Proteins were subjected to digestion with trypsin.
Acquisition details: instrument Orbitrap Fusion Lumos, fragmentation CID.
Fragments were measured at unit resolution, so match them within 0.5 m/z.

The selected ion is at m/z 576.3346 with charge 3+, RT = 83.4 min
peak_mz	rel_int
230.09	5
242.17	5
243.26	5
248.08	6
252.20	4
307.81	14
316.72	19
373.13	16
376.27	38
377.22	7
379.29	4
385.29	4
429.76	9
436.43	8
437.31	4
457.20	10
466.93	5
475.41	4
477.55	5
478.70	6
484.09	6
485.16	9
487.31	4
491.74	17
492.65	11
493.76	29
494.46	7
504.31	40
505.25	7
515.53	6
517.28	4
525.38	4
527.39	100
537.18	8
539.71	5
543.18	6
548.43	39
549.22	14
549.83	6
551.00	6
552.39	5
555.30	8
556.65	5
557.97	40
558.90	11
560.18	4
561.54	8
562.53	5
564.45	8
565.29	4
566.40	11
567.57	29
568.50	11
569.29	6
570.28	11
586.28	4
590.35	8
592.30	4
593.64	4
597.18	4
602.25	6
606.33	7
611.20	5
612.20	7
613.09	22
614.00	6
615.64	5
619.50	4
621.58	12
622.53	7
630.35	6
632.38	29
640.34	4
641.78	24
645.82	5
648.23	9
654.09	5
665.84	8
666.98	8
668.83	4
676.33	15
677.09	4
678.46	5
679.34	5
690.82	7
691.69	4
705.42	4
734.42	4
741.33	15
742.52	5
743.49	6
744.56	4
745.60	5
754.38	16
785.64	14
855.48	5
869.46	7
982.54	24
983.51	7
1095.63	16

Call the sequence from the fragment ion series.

With m/z 576.3346 and charge 3+, the precursor has a neutral mass of 1725.982 Da.

y series (read from the C-terminus; start 19.018, water plus a proton):
y1 376.27: +357.25 = K(+229.16)
y2 504.31: +128.04 = Q
y3 632.38: +128.07 = Q
Gap from the last y ion to MH+: 1094.61 = a stretch that the mass alone does not identify

b series, N-terminal end first, starting from the mass of a proton (1.007):
b ion 485.16: +484.15 = a stretch that the mass alone does not identify
b ion 741.33: +256.17 = a mass that would fit Q + Q
b ion 869.46: +128.13 = Q
b ion 982.54: +113.08 = L/I
b ion 1095.63: +113.09 = L/I
What remains between the final b ion and the whole peptide (MH+, less water)? 613.35 = a stretch that the mass alone does not identify

Result: [484.15 Da][256.17 Da]QLLQQK[+229.1629], incomplete where a mass is shown. Any L could be I.

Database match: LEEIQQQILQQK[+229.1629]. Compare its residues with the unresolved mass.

The gap of 484.15 is LEEI, calculated 484.253.
The gap of 256.17 is QQ, calculated 256.117.
Total: 1725.983 Da calculated, 1725.982 Da from the precursor.

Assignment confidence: secure
Labelled peaks: 316.72 (y3++) | 373.13 (y4++) | 376.27 (y1+) | 377.22 (y1+ 13C) | 429.76 (y5++) | 485.16 (b4+) | 487.31 (y2-NH3+) | 491.74 (b8++) | 493.76 (y6++) | 504.31 (y2+) | 505.25 (y2+ 13C) | 548.43 (b9++) | 557.97 (y7++) | 570.28 (parent-H2O+++) | 632.38 (y3+) | 676.33 (b11++) | 678.46 (y9++) | 741.33 (b6+) | 742.52 (b6+ 13C) | 869.46 (b7+) | 982.54 (b8+) | 983.51 (b8+ 13C) | 1095.63 (b9+)